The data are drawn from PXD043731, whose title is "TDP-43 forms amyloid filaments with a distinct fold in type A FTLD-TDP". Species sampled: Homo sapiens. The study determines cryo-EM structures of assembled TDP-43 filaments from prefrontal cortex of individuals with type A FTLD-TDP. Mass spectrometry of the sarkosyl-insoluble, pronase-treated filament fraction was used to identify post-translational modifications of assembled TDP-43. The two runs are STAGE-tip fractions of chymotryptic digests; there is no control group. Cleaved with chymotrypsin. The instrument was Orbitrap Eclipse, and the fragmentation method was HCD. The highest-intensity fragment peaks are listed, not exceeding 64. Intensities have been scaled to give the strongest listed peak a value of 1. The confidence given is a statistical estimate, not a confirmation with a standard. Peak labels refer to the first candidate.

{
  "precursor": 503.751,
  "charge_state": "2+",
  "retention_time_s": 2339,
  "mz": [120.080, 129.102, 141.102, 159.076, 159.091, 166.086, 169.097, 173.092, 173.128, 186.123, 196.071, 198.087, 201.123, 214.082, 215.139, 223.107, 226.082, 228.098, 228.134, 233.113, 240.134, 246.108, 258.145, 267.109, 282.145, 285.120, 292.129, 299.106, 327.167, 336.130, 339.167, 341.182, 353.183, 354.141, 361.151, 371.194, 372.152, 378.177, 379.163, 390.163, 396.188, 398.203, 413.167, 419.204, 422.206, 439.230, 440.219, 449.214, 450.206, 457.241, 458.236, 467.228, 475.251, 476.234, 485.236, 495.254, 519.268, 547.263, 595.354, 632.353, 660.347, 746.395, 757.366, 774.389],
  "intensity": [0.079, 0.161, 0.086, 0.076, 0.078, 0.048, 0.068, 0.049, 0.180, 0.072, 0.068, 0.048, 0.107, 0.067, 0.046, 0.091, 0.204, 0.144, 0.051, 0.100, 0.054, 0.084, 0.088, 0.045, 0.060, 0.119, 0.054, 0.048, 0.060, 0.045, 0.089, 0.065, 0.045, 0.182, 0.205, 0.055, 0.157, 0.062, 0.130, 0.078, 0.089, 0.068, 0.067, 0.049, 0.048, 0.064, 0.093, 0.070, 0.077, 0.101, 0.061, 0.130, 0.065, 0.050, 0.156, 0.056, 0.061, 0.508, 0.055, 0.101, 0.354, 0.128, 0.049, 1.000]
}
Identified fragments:
120.08  imm. F
233.11  y2
419.20  b3
519.27  a5
547.26  b5
632.35  a6
660.35  b6
746.40  a7
757.37  b7-NH3
774.39  b7
First choice: RFDGALNVD
Confidence: 99%
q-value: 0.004
Neutral mass: 1005.487 Da
Residues whose order the peaks leave open: R1-D3, G4-A5, V8-D9